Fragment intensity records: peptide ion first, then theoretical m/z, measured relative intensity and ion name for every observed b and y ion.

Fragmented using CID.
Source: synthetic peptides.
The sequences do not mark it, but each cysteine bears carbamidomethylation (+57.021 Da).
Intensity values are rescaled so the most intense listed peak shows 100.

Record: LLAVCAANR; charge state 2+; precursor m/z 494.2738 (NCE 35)
761.3723	100.0 [y(7)];
591.2668	83.0 [y(5)];
690.3351	40.0 [y(6)];
227.1754	37.0 [b(2)];
298.2125	28.0 [b(3)];
397.2809	20.0 [b(4)];
381.1898	19.0 [y(7)^2];
431.2361	17.0 [y(4)];
360.1990	11.0 [y(3)];
289.1619	8.0 [y(2)];
437.7318	7.0 [y(8)^2];
557.3116	7.0 [b(5)];
699.3858	7.0 [b(7)];
296.1370	6.0 [y(5)^2];
628.3487	6.0 [b(6)];
345.6712	3.0 [y(6)^2];
874.4564	3.0 [y(8)];
813.4287	2.0 [b(8)];
175.1190	1.0 [y(1)]

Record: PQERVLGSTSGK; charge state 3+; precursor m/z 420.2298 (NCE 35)
581.3148	100.0 [y(11)^2];
517.2855	55.0 [y(10)^2];
536.2675	27.0 [y(6)];
362.2110	15.0 [b(6)^2];
452.7642	11.0 [y(9)^2];
226.1186	10.0 [b(2)];
256.1348	7.0 [b(4)^2];
291.1663	7.0 [y(3)];
305.6690	6.0 [b(5)^2];
610.3307	5.0 [b(5)];
392.2140	4.0 [y(4)];
479.2460	4.0 [y(5)];
511.2623	4.0 [b(4)];
649.3515	4.0 [y(7)];
147.1128	3.0 [y(1)];
390.7218	3.0 [b(7)^2];
484.7616	3.0 [b(9)^2];
723.4148	3.0 [b(6)];
204.1343	2.0 [y(2)];
268.6374	2.0 [y(6)^2];
355.1612	2.0 [b(3)];
434.2378	2.0 [b(8)^2];
528.2776	2.0 [b(10)^2];
556.7884	2.0 [b(11)^2];
325.1794	1.0 [y(7)^2];
374.7136	1.0 [y(8)^2];
780.4363	1.0 [b(7)]

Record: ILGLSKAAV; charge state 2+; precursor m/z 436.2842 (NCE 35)
645.3930	100.0 [y(7)];
227.1754	38.0 [b(2)];
475.2875	18.0 [y(5)];
754.4822	11.0 [b(8)];
397.2809	10.0 [b(4)];
377.7447	8.0 [b(8)^2];
284.1969	5.0 [b(3)];
758.4771	4.0 [y(8)];
379.7422	3.0 [y(8)^2];
388.2554	3.0 [y(4)];
588.3715	3.0 [y(6)];
683.4450	3.0 [b(7)];
323.2001	2.0 [y(7)^2];
484.3130	2.0 [b(5)];
342.2262	1.0 [b(7)^2]